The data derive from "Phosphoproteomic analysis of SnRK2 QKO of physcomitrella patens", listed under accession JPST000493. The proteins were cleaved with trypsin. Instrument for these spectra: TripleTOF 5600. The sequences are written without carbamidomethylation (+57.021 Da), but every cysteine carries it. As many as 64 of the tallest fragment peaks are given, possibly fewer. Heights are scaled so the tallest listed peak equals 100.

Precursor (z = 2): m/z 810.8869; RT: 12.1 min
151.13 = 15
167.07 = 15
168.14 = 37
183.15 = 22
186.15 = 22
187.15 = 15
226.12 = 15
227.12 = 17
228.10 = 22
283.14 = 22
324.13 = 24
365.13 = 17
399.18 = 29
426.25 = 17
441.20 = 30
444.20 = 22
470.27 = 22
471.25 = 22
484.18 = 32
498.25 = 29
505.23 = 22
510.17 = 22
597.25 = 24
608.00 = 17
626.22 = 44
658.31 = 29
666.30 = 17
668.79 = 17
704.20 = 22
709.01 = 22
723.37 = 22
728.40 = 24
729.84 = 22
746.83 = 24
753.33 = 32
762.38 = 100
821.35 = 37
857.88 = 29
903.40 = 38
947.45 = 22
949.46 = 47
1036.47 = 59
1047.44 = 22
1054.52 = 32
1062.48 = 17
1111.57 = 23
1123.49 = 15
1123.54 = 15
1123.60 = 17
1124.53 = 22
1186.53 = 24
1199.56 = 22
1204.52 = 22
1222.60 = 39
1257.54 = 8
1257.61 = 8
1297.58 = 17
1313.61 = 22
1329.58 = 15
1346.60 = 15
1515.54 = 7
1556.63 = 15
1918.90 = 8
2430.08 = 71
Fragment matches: 1123.54 y10, 1222.60 y11 +V, 399.18 b4, 498.25 b5 +V, 903.40 b8 +EFE, 1204.52 b11 +TAE, 1346.60 b13 +AA, 1186.53 b11-H2O, 1257.54 b12-H2O
Best hit: GFGHVEFETAEAAQK (0.90)
Theoretical neutral mass: 1619.7580 Da | Error: +0.8 ppm | Share of listed intensity explained: 14% | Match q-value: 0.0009 | Neutral mass: 1619.759 Da